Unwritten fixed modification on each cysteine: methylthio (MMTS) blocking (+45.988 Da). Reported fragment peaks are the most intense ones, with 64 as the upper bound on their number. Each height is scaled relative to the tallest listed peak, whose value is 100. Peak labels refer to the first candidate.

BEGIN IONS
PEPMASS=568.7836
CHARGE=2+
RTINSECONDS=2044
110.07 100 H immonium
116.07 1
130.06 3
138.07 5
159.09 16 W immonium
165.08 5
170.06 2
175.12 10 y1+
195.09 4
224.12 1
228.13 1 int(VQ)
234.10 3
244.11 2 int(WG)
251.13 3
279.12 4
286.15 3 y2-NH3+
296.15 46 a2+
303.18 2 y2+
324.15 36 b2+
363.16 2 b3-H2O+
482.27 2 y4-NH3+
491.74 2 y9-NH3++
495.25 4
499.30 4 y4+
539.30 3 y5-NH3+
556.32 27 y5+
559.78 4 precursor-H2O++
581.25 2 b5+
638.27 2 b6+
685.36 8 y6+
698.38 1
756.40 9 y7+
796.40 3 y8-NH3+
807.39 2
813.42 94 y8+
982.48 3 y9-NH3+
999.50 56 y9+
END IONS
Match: HWGAEGPVQR
Estimated confidence: 0.99
Next best: none found
Mods: none | Elemental formula: C50H73N17O14 | Backbone bonds with an ion: 8 of 9 | Order not fixed by the main ion series: P7-V8

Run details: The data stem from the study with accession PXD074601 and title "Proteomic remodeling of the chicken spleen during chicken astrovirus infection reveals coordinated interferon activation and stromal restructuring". Species sampled: Gallus gallus. Sample details: strain: specific-pathogen-free White Leghorn; material: spleen; time: 4 days post-infection. Cleavage enzyme: trypsin. Recorded on Q Exactive.